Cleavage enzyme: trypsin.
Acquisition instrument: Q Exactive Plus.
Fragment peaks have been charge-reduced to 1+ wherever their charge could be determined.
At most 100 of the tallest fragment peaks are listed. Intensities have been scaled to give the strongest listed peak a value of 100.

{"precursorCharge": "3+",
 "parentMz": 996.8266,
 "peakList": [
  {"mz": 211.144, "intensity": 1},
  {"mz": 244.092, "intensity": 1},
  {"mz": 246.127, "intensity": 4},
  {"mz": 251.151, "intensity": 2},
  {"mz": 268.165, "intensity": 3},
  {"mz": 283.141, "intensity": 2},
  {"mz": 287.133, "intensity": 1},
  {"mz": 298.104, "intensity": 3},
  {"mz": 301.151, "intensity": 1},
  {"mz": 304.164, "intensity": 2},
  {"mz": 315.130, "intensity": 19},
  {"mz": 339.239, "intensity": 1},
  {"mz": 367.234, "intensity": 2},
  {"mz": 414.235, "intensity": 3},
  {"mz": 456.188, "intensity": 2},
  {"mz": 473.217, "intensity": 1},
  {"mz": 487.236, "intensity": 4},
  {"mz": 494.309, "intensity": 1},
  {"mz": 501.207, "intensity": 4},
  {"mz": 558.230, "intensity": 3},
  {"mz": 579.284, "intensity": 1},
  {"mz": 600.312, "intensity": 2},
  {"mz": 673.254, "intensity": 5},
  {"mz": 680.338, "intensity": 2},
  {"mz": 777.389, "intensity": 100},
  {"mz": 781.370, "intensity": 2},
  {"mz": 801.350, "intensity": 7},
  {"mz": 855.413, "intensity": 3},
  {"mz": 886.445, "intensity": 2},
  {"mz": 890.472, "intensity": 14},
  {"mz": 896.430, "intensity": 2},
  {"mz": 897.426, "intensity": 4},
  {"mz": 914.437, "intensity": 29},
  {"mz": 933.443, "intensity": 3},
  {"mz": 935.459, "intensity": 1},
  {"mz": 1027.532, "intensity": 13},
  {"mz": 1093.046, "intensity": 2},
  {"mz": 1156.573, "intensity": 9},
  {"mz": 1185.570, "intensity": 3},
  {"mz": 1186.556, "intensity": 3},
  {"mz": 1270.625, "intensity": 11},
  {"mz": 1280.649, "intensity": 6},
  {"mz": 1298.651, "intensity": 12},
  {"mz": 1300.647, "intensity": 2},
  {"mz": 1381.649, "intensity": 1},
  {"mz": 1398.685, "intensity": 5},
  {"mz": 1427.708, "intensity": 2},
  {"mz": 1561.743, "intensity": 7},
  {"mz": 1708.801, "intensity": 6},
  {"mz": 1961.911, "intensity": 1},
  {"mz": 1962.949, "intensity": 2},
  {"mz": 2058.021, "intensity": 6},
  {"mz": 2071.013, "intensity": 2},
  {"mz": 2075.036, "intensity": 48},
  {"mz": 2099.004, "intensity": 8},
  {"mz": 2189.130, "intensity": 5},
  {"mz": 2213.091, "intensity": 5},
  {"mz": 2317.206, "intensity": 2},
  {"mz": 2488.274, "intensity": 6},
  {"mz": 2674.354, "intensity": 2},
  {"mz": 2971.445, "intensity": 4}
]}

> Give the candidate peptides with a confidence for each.
ANEWGDKIPIGVFYQNEHIPTFQER, 99%

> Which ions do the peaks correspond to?
304.164 (y2) | 579.284 (y4) | 680.338 (y5) | 777.389 (y6) | 890.472 (y7) | 1027.532 (y8) | 1156.573 (y9) | 1270.625 (y10) | 1398.685 (y11) | 1561.743 (y12) | 781.370 (y12++) | 1708.801 (y13) | 2075.036 (y17) | 2488.274 (y21) | 2674.354 (y22) | 315.130 (b3) | 501.207 (b4) | 558.230 (b5) | 673.254 (b6) | 801.350 (b7) | 914.437 (b8) | 1280.649 (b12) | 1427.708 (b13) | 1961.911 (b17) | 2099.004 (b18) | 1381.649 (y11-NH3) | 2058.021 (y17-NH3) | 298.104 (b3-NH3) | 896.430 (b8-H2O) | 897.426 (b8-NH3) | 287.133 (a3) | 473.217 (a4) | 886.445 (a8) | 2071.013 (a18) | 211.144 (int IP) | 244.092 (int NE) | 251.151 (int HI) | 268.165 (int PIG) | 301.151 (int GDK) | 339.239 (int KIP) | 367.234 (int PIGV) | 414.235 (int GDKI)

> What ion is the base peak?
The peak at m/z 777.389 comes from y6, that is, the last 6 residues (PTFQER), charge 1+.